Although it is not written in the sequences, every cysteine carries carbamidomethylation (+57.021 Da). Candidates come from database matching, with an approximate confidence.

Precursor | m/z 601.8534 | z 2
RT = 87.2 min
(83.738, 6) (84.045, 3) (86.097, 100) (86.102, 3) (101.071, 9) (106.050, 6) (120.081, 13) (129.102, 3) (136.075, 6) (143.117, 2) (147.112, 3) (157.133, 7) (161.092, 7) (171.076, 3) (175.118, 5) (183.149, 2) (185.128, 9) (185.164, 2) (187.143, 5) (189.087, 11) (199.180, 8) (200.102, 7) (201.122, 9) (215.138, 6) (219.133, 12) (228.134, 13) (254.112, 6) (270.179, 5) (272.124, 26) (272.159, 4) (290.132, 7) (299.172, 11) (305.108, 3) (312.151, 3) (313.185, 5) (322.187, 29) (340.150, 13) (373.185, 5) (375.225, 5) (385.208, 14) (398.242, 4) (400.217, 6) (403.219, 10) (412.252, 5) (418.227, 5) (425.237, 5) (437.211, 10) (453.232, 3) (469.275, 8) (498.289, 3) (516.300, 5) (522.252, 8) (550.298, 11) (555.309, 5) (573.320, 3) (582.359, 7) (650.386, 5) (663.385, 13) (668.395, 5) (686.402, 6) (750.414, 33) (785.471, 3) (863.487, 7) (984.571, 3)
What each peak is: 106.05 = y1 +S; 219.13 = y2 +L; 418.23 = y4 +QA; 189.09 = b2 +ST; 290.13 = b3 +T; 403.22 = b4 +L; 516.30 = b5 +L; 573.32 = b6 +G; 686.40 = b7 +L; 785.47 = b8 +V; 984.57 = b10 +QA; 201.12 = y2-H2O; 272.16 = y3-H2O; 400.22 = y4-H2O; 171.08 = b2-H2O; 272.12 = b3-H2O; 385.21 = b4-H2O; 498.29 = b5-H2O; 555.31 = b6-H2O; 668.40 = b7-H2O; 161.09 = a2; 375.23 = a4; 157.13 = AL-CO internal; 185.13 = AL internal; 187.14 = TL-CO internal; 200.10 = QA internal; 215.14 = TL internal; 228.13 = VQ internal; 270.18 = GLV internal; 299.17 = VQA internal; 313.19 = QAL internal; 412.25 = LVQA internal; 84.05 = imm. Q-NH3; 86.10 = imm. L/I; 101.07 = imm. Q
First choice: STTLLGLVQALS, confident, 99%
PTMs: none; Precursor error: +0.4 ppm; Explained intensity: 60%; Source protein: C-1-tetrahydrofolate synthase, cytoplasmic (PSYICH_LOCUS15104, A0A9P0GLG2); Precursor neutral mass: 1201.692 Da

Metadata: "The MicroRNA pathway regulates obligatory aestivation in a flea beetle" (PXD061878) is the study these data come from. Sample from Psylliodes chrysocephalus. Sample details: material: whole body, adult females (pool of 4). The sample was digested using trypsin. MS2 spectra: HCD, acquired on Q Exactive.